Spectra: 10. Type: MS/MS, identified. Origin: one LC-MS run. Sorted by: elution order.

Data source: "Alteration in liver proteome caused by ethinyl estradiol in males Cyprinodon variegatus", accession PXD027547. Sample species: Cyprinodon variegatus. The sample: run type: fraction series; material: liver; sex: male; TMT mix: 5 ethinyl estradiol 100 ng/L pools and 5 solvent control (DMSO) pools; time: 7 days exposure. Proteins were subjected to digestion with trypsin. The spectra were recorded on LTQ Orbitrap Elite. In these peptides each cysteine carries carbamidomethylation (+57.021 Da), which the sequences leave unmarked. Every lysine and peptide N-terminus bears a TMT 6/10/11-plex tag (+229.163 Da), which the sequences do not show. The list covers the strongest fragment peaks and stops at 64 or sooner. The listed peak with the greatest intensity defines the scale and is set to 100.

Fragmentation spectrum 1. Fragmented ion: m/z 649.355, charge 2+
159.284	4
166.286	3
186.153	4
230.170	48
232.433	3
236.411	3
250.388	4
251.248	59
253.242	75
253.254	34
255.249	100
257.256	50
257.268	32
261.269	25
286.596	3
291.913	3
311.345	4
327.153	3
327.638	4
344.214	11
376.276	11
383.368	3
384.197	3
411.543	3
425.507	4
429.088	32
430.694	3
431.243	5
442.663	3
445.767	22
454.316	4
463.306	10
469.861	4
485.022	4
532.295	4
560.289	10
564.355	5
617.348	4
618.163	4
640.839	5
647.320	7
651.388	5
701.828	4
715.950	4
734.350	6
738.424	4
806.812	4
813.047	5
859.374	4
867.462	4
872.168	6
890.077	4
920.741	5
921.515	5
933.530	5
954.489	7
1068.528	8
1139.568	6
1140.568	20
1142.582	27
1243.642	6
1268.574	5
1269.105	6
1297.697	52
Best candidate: NSESSTSK (90%)
Mods: only the fixed ones
Chemical formula: C47[13C]8H94N12[15N]2O21
Monoisotopic mass: 1296.6927 Da
Species: Cyprinodon variegatus
Residues whose order the peaks leave open: none
Peak assignments:
y1 +K: 376.276
y2 +S: 463.306
y3 +T: 564.355
y4 +S: 651.388
y5 +S: 738.424
y6 +E: 867.462
y7 +S: 954.489
b1 +N: 344.214
b2 +S: 431.243
b3 +E: 560.289
b4 +S: 647.320
b5 +S: 734.350
a3: 532.295
prec-NH3++: 640.839
prec: 1297.697
cleaved tag: 230.170

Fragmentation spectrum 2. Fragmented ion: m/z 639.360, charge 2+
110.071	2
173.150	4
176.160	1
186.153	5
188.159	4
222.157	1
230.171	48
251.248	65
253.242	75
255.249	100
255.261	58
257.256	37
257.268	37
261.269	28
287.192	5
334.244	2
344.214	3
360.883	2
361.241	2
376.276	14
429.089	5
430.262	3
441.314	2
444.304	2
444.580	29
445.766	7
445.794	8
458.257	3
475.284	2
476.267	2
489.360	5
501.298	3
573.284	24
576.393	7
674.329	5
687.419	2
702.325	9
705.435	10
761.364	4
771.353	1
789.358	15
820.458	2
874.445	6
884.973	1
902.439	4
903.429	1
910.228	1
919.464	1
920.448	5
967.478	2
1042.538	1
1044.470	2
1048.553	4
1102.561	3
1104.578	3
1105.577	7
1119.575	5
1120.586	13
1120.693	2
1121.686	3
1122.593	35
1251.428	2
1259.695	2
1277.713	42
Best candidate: GGNDESLK (90%)
Mods: only the fixed ones
Chemical formula: C48[13C]8H94N12[15N]2O19
Monoisotopic mass: 1276.7029 Da
Species: Cyprinodon variegatus
Residues whose order the peaks leave open: none
Peak assignments:
y1 +K: 376.276
y2 +L: 489.360
y3 +S: 576.393
y4 +E: 705.435
y5 +D: 820.458
b1 +G: 287.192
b2 +G: 344.214
b3 +N: 458.257
b4 +D: 573.284
b5 +E: 702.325
b6 +S: 789.358
b7 +L: 902.439
y4-H2O: 687.419
b6-H2O: 771.353
a3: 430.262
a5: 674.329
a6: 761.364
a7: 874.445
prec: 1277.713
cleaved tag: 230.171

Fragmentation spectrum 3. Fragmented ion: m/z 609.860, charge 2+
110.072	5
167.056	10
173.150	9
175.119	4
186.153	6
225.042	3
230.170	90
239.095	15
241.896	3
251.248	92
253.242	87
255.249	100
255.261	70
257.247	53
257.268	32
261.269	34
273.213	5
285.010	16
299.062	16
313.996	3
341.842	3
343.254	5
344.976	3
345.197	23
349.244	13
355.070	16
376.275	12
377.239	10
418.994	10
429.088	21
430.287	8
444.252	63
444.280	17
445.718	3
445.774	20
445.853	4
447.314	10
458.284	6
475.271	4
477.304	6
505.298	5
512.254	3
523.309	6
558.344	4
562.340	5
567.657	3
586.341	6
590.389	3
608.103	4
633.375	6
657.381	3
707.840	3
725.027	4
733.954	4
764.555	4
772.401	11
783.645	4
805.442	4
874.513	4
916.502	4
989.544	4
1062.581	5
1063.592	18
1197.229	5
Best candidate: DIQADAK (90%)
Mods: only the fixed ones
Chemical formula: C47[13C]8H93N11[15N]2O17
Monoisotopic mass: 1217.7021 Da
Species: Cyprinodon variegatus
Residues whose order the peaks leave open: none
Peak assignments:
y1 +K: 376.275
y2 +A: 447.314
y3 +D: 562.340
y4 +A: 633.375
y6 +IQ: 874.513
b1 +D: 345.197
b2 +I: 458.284
b3 +Q: 586.341
b4 +A: 657.381
b5 +D: 772.401
a2: 430.287
a3: 558.344
cleaved tag: 230.170

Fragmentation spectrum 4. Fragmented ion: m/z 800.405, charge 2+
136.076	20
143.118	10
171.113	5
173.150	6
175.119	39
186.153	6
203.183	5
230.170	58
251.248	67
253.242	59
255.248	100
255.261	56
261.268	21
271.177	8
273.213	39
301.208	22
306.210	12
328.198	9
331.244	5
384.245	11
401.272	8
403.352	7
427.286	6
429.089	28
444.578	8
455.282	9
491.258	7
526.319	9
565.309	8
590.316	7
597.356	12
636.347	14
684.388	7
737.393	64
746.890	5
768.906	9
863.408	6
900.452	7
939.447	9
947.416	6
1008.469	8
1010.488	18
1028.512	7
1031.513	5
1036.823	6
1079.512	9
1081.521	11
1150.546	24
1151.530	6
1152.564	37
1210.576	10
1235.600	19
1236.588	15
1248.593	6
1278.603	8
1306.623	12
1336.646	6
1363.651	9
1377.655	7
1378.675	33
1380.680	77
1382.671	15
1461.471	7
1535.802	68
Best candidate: AM[Oxidation]AAASDTAGYGIR (99%)
Mods: oxidation on M2
Chemical formula: C64[13C]4H111N18[15N]O23S
Monoisotopic mass: 1598.7925 Da
Species: Cyprinodon variegatus
Residues whose order the peaks leave open: S6-D7, G10-I13
Peak assignments:
y1 +R: 175.119
y5: 565.309
y6 +A: 636.347
y7 +T: 737.393
y9 +SD: 939.447
y10 +A: 1010.488
y11 +A: 1081.521
y12 +A: 1152.564
b1 +A: 301.208
b4 +M[Oxidation]AA: 590.316
b7 +ASD: 863.408
y2-NH3: 271.177
y3-NH3: 328.198
y4-NH3: 491.258
y13-CH4SO: 1235.600
b2-CH4SO: 384.245
b3-CH4SO: 455.282
b4-CH4SO: 526.319
b5-CH4SO: 597.356
b6-CH4SO: 684.388
a1: 273.213
Y immonium: 136.076
cleaved tag: 230.170

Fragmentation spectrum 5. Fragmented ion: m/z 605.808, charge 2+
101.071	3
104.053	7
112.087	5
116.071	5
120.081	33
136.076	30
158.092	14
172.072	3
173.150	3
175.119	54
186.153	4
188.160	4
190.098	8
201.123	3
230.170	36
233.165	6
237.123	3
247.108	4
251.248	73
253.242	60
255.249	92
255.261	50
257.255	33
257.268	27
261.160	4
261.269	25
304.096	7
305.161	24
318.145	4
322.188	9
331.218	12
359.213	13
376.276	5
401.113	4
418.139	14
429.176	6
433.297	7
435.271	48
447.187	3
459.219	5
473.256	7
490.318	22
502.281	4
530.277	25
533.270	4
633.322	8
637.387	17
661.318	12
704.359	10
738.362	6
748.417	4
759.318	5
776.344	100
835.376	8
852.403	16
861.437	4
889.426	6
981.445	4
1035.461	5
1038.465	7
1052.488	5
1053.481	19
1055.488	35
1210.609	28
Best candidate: ENGMDIFR (99%)
Mods: only the fixed ones
Chemical formula: C49[13C]4H84N13[15N]O16S
Monoisotopic mass: 1209.6015 Da
Residues whose order the peaks leave open: none
Peak assignments:
y1 +R: 175.119
y2 +F: 322.188
y3 +I: 435.271
y6 +GMD: 738.362
y7 +N: 852.403
b1 +E: 359.213
b2 +N: 473.256
b3 +G: 530.277
b4 +M: 661.318
b5 +D: 776.344
b6 +I: 889.426
y1-NH3: 158.092
y2-NH3: 305.161
y4-NH3: 533.270
y7-NH3: 835.376
b5-NH3: 759.318
a1: 331.218
a3: 502.281
a4: 633.322
a6: 861.437
prec: 1210.609
int(GMD): 304.096
int(NGMD): 418.139
M immonium: 104.053
R-NH3 immonium: 112.087
F immonium: 120.081
cleaved tag: 230.170

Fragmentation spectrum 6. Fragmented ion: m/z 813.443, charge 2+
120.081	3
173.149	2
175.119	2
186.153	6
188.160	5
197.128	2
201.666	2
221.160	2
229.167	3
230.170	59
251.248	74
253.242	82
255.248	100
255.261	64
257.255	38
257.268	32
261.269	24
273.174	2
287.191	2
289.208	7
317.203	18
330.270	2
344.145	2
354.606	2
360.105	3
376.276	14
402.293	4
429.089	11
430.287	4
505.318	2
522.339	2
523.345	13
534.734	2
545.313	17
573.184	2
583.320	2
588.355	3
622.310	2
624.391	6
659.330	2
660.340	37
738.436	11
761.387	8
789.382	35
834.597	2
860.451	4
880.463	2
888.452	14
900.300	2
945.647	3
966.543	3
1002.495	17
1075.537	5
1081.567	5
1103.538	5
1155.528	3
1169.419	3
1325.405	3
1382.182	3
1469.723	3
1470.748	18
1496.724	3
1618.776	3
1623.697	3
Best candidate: SLDDEVNTFK (99%)
Mods: only the fixed ones
Chemical formula: C66[13C]8H118N14[15N]2O24
Monoisotopic mass: 1624.8714 Da
Species: Cyprinodon variegatus
Residues whose order the peaks leave open: none
Peak assignments:
y1 +K: 376.276
y2 +F: 523.345
y3 +T: 624.391
y4 +N: 738.436
y6 +EV: 966.543
y7 +D: 1081.567
b1 +S: 317.203
b2 +L: 430.287
b3 +D: 545.313
b4 +D: 660.340
b5 +E: 789.382
b6 +V: 888.452
b7 +N: 1002.495
b8 +T: 1103.538
a1: 289.208
a2: 402.293
a5: 761.387
a6: 860.451
int(LDD): 344.145
int(DDE): 360.105
F immonium: 120.081
cleaved tag: 230.170

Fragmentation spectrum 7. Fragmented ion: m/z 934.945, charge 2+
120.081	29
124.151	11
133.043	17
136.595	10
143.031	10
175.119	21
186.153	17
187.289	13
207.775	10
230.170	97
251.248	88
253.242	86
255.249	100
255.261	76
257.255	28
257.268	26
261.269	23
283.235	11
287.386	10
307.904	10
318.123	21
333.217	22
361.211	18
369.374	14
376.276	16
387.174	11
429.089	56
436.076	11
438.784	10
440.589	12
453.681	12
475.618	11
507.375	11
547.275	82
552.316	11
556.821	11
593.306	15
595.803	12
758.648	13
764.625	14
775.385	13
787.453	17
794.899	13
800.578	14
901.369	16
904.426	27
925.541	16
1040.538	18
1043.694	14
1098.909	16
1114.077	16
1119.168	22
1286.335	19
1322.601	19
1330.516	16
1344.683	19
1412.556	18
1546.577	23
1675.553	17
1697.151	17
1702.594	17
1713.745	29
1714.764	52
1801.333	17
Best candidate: MADVEEAFQGNLCR (90%)
Mods: only the fixed ones
Chemical formula: C75[13C]4H126N21[15N]O26S2
Monoisotopic mass: 1867.8760 Da
Species: Cyprinodon variegatus
Residues whose order the peaks leave open: A2-D3, V4-E5, A7-C13
Peak assignments:
y1 +R: 175.119
b1 +M: 361.211
b3 +AD: 547.275
b5 +VE: 775.385
b6 +E: 904.426
y2-NH3: 318.123
a1: 333.217
F immonium: 120.081
C(cam) immonium: 133.043
cleaved tag: 230.170

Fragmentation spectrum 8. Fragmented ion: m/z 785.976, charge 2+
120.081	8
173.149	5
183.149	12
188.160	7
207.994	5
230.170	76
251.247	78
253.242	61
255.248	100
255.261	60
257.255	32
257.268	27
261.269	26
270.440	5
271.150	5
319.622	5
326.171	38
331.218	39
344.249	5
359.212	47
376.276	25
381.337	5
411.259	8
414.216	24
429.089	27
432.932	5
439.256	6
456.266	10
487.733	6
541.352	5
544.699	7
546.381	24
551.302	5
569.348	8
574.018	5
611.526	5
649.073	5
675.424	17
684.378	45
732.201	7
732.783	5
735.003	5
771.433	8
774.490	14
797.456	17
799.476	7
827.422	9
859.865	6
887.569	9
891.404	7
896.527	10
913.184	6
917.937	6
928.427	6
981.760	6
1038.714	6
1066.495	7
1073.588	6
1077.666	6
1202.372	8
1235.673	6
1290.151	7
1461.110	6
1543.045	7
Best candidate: EPIDIVEGIK (99%)
Mods: only the fixed ones
Chemical formula: C66[13C]8H125N13[15N]2O21
Monoisotopic mass: 1569.9384 Da
Species: Cyprinodon variegatus
Residues whose order the peaks leave open: G8-I9
Peak assignments:
y1 +K: 376.276
y3 +GI: 546.381
y4 +E: 675.424
y5 +V: 774.490
y6 +I: 887.569
b1 +E: 359.212
b2 +P: 456.266
b3 +I: 569.348
b4 +D: 684.378
b5 +I: 797.456
b6 +V: 896.527
a1: 331.218
a3: 541.352
int(PID): 326.171
int(PIDI): 439.256
cleaved tag: 230.170

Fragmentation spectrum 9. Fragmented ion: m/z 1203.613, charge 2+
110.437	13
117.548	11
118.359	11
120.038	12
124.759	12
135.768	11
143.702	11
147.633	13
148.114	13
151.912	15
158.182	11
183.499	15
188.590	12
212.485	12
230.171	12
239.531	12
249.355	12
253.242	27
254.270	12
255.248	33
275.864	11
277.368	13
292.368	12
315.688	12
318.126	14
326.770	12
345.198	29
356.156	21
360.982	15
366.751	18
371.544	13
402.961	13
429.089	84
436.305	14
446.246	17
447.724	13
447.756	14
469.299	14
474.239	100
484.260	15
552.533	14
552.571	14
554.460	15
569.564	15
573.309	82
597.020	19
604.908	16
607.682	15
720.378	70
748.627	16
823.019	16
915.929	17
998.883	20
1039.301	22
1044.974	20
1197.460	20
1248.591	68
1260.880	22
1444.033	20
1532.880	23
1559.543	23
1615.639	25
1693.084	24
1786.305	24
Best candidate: DEVFLPLDSPSGNITGTVCR (90%)
Mods: only the fixed ones
Chemical formula: C101[13C]4H169N26[15N]O35S
Monoisotopic mass: 2405.2100 Da
Residues whose order the peaks leave open: L5-D8, S9-R20
Peak assignments:
y12: 1248.591
b1 +D: 345.198
b2 +E: 474.239
b3 +V: 573.309
b4 +F: 720.378
y2-NH3: 318.126
a2: 446.246
int(PSGN): 356.156
cleaved tag: 230.171

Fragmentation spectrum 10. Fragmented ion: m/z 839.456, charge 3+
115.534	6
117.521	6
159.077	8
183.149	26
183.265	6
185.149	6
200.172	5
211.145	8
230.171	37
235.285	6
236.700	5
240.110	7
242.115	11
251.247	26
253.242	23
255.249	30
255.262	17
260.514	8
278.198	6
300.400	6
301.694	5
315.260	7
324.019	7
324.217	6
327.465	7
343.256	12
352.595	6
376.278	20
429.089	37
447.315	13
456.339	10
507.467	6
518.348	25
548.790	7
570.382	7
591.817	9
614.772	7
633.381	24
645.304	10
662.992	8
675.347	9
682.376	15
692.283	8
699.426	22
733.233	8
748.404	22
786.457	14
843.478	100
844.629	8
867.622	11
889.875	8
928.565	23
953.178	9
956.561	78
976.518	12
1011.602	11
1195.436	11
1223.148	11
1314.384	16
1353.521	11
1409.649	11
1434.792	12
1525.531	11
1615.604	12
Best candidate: ILNESGLPITSADDLDDAAK (99%)
Mods: only the fixed ones
Chemical formula: C103[13C]8H184N24[15N]2O39
Monoisotopic mass: 2515.3423 Da
Species: Cyprinodon variegatus
Residues whose order the peaks leave open: P8-D13, D14-L15
Peak assignments:
y1 +K: 376.278
y2 +A: 447.315
y3 +A: 518.348
y4 +D: 633.381
y5 +D: 748.404
y7 +DL: 976.518
b1 +I: 343.256
b2 +L: 456.339
b3 +N: 570.382
b4 +E: 699.426
b5 +S: 786.457
b6 +G: 843.478
b7 +L: 956.561
a1: 315.260
a7: 928.565
cleaved tag: 230.171